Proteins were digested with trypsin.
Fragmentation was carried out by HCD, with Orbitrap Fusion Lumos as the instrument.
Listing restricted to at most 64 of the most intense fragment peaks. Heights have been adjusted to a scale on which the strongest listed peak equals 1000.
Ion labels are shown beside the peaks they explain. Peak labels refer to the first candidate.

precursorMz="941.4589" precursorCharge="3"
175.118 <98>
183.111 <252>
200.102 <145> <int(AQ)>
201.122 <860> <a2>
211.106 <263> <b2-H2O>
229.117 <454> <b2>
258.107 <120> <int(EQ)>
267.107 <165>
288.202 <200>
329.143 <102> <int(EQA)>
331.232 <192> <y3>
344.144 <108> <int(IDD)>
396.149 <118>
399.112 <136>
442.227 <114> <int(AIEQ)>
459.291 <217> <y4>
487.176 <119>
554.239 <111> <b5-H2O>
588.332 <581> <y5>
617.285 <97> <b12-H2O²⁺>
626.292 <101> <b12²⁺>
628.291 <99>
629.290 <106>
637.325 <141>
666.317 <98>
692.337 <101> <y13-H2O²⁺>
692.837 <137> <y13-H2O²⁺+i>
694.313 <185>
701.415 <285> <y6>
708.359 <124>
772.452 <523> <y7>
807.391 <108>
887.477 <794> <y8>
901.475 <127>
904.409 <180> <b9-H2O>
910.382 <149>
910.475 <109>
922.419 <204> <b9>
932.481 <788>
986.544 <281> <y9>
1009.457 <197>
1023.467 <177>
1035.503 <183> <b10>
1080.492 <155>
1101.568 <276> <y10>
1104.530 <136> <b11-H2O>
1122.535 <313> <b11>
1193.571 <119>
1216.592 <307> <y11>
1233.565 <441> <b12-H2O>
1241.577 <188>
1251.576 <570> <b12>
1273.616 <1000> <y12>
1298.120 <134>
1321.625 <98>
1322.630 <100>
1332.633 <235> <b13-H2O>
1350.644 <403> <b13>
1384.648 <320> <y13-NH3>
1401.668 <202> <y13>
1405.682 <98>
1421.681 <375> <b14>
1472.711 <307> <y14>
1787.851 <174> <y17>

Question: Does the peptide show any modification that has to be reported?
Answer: Yes, it bears deamidation on Q1.

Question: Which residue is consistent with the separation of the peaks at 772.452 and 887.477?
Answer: Peak-to-peak difference 115.025; matches aspartate (D), residue mass 115.027.

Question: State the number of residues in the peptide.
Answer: Length: 27 residues.

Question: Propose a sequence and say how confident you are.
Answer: {"Q(deam)VIDDAAAHLSEVAQGDDVDAIEQAIK": 0.99}